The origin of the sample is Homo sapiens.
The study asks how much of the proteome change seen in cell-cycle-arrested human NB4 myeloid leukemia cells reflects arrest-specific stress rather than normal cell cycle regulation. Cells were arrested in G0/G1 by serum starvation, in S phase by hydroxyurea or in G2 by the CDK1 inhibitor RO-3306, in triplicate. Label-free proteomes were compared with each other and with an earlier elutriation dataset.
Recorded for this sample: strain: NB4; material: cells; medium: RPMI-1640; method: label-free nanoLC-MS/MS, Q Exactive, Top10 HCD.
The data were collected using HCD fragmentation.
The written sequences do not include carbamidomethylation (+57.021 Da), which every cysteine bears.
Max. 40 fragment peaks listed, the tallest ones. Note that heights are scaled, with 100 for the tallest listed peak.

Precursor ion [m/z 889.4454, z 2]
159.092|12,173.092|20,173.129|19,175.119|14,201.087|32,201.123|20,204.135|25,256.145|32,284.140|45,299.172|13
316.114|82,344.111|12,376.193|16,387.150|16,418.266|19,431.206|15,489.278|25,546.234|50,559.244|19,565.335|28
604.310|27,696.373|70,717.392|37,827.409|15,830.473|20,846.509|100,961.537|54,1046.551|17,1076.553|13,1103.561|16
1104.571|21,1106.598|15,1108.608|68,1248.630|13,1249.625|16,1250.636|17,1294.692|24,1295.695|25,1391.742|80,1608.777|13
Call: AEDAPWFDPAIFTIGK
Conf.: secure, 99%
Next best: none
Precursor error: +2.2 ppm
Protein match: GMP synthase [glutamine-hydrolyzing] (GMPS, P49915)
Position in protein: 83-98
Species: Homo sapiens
Order taken from the database: A1-E2, P9-I11, T13-I14, G15-K16
Fragment ions: y(2) (204.135), y(4) (418.266), y(5) (565.335), y(8) (846.509), y(9) (961.537), y(10) (1108.608), y(11) (1294.692), y(12) (1391.742), y(12)(2+) (696.373), b(2) (201.087), b(3) (316.114), b(4) (387.150), a(2) (173.092), internal PW-CO (256.145), internal PW (284.140), internal PWF (431.206), internal PWFD (546.234), Imm-W (159.092), y(11) 13C (1295.695)